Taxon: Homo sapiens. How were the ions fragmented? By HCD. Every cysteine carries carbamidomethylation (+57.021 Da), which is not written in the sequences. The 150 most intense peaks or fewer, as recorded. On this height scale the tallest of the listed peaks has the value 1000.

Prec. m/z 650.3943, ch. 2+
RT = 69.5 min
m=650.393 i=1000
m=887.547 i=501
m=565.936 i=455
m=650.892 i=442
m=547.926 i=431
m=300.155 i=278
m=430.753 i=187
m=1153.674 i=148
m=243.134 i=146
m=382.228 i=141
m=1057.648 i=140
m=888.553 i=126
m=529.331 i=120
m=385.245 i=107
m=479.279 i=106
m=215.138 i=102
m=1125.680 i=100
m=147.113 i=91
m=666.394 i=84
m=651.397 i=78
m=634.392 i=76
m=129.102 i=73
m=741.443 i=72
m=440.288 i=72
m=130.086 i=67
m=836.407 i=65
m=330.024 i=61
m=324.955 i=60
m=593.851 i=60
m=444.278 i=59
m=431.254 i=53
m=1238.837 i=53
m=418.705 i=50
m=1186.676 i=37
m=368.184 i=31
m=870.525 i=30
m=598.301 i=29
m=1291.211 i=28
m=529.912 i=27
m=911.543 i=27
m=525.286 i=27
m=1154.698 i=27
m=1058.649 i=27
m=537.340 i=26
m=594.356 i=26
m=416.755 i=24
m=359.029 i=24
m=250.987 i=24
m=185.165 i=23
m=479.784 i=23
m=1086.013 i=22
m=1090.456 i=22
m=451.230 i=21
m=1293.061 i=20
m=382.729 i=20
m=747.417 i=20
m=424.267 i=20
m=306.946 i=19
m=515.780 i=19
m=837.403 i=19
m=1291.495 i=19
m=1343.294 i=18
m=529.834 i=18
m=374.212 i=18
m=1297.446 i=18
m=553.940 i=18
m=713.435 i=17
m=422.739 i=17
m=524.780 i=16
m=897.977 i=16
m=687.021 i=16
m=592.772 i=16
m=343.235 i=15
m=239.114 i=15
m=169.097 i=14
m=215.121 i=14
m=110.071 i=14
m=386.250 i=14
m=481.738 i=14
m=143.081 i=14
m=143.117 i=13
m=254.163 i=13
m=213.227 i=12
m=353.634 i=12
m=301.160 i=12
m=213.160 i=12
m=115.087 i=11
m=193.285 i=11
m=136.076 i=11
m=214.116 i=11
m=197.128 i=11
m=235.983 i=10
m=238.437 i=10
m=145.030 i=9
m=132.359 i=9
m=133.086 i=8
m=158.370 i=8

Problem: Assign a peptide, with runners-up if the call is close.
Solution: LEGLPRPPPPVK (99%)

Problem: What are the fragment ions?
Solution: 129.102 -> y1-H2O+ | 130.086 -> y1-NH3+ | 147.113 -> y1+ | 197.128 -> PV internal | 215.138 -> a2+ | 243.134 -> b2+ | 254.163 -> PR internal | 300.155 -> b3+ | 301.160 -> b3+ iso1 | 343.235 -> y3+ | 382.228 -> b7++ | 382.729 -> b7++ iso1 | 424.267 -> GLPR internal | 430.753 -> b8++ | 431.254 -> b8++ iso1 | 440.288 -> y4+ | 444.278 -> y8++ | 479.279 -> b9++ | 479.784 -> b9++ iso1 | 529.331 -> y10++ | 529.834 -> y10++ iso1 | 537.340 -> y5+ | 593.851 -> y11++ | 594.356 -> y11++ iso1 | 634.392 -> y6+ | 650.393 -> parent++ | 650.892 -> parent++ iso1 | 651.397 -> parent++ iso2 | 666.394 -> b6+ | 870.525 -> y8-NH3+ | 887.547 -> y8+ | 888.553 -> y8+ iso1 | 1057.648 -> y10+ | 1058.649 -> y10+ iso1 | 1125.680 -> a11+ | 1153.674 -> b11+

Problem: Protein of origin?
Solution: Xaa-Arg dipeptidase (PM20D2, Q8IYS1), residues 144 to 155.

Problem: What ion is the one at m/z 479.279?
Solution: m/z 479.279, ion b9++, the first 9 residues (LEGLPRPPP), charge 2+.

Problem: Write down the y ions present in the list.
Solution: y1, y3, y4, y5, y6, y8, y10 and y11.

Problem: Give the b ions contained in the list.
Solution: b2, b3, b6, b7, b8, b9 and b11.